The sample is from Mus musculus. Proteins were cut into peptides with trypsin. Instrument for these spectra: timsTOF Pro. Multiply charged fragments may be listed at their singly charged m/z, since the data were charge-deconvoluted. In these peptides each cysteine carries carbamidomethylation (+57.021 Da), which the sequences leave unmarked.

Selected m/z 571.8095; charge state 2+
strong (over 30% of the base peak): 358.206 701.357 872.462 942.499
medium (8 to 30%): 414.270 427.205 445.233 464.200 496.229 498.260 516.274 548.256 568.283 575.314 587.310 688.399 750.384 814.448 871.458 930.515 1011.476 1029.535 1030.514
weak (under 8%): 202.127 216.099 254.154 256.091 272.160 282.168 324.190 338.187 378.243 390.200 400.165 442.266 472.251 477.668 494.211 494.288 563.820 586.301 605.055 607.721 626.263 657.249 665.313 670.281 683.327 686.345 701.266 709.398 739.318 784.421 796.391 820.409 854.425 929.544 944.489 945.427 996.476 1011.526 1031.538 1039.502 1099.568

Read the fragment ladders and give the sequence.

The neutral mass is 1141.604 Da for the 2+ precursor at m/z 571.8095.

Starting from water plus a proton (19.018), the y series reads from the C-terminus:
y 358.206: +339.188 = an unassigned stretch
y 445.233: +87.027 = S
y 516.274: +71.041 = A
y 587.310: +71.036 = A
y 701.357: +114.047 = N
y 814.448: +113.091 = L/I
y 871.458: +57.010 = G
y 942.499: +71.041 = A
y 1029.535: +87.036 = S
Gap from the last y ion to MH+: 113.08 = L/I

In the b series, reading runs from the N-terminus and begins at a proton (1.007):
b 272.160: +271.153 = an unassigned stretch
b 442.266: +170.106 = a gap that could be A + V, or G + L/I

So far the sequence reads LSAGLNAAS{339.188}, with masses in place of the unread parts. L = Leu or Ile.

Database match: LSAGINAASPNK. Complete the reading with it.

339.188 = PNK (calculated 339.191)
Calculated mass 1141.609 Da; observed 1141.604 Da.

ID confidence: high, 99%
Fragment ions:
mz,ion
358.21,y3
445.23,y4
516.27,y5
587.31,y6
701.36,y7
814.45,y8
871.46,y9
942.50,y10
1029.54,y11
272.16,b3
442.27,b5
498.26,y5-H2O
854.43,y9-NH3
1011.53,y11-H2O
254.15,b3-H2O
414.27,a5
216.10,int SAG